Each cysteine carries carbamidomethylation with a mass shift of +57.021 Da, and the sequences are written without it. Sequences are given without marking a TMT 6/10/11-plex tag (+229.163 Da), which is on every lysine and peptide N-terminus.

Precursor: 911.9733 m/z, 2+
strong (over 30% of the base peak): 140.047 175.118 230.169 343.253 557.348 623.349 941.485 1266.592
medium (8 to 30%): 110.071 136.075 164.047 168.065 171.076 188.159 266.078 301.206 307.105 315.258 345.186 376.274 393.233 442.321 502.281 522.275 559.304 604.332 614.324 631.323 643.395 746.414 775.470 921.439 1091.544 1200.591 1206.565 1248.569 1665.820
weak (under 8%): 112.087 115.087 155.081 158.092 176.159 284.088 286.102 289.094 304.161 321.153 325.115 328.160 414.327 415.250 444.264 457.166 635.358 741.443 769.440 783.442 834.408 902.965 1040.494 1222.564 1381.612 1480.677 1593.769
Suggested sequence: LVDPETNSDIATYR
Conf.: 90%
Other candidates: -
Formula: C76[13C]4H128N19[15N]O28
Mass error: +0.5 ppm
Matched intensity: 51%
Source protein: Rab GTPase-activating protein 1 (NEMVEDRAFT_v1g192360, A7SQA7)
Residues: 48-61
Neutral mass: 1821.932 Da
Order not fixed by the main ion series: P4-E5, T6-D9, I10-Y13
Peak annotations:
ion	m/z
y1+	175.118
y5+	623.349
y9+	1040.494
y11+	1266.592
y12+	1381.612
y13+	1480.677
b1+	343.253
b2+	442.321
b3+	557.348
b5+	783.442
b9+	1200.591
y1-NH3+	158.092
y2-NH3+	321.153
y8-H2O+	921.439
y11-H2O+	1248.569
a1+	315.258
a2+	414.327
p-H2O++	902.965
imm(R-NH3)	112.087
imm(Y)	136.075
intact tag	230.169

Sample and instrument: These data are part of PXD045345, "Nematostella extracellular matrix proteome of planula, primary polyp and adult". Source species: Nematostella vectensis. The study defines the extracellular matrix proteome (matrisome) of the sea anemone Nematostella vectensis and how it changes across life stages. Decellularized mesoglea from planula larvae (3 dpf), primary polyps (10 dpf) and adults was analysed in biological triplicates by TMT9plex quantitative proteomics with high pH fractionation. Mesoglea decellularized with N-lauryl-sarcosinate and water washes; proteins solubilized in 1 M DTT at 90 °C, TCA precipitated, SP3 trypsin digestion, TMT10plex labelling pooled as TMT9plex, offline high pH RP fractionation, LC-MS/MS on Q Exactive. The sample: material: decellularized mesoglea (extracellular matrix). Protein digestion was performed with trypsin. Instrument = Q Exactive.